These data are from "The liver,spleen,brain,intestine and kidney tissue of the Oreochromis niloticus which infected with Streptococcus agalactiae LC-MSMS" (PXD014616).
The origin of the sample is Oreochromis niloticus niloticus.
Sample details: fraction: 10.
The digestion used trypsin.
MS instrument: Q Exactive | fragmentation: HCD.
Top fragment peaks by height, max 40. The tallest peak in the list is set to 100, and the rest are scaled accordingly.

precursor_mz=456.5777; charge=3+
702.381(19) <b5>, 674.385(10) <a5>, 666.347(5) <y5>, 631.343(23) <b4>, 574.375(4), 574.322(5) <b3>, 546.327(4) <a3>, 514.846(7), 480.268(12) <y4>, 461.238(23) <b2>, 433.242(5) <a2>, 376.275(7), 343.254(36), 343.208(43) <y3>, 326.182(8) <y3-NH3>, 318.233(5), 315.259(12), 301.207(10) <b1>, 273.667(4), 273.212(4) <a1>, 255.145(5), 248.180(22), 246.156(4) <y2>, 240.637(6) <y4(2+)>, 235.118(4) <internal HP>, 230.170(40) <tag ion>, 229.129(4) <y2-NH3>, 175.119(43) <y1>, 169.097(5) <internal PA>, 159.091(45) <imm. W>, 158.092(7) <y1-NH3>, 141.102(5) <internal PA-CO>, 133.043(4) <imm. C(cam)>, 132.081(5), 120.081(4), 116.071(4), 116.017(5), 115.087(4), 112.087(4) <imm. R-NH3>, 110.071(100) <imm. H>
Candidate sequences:
* [TMT6plex]-AC[Carbamidomethyl]IGAWHPAR	secure
Molecular formula: C58[13C]4H95N18[15N]O14S
Theoretical neutral mass: 1366.7131 Da
Cleavages seen: 9 of 9
Precursor neutral mass: 1366.711 Da
Specificity: one end was not made by the enzyme
Order not fixed by the main ion series: none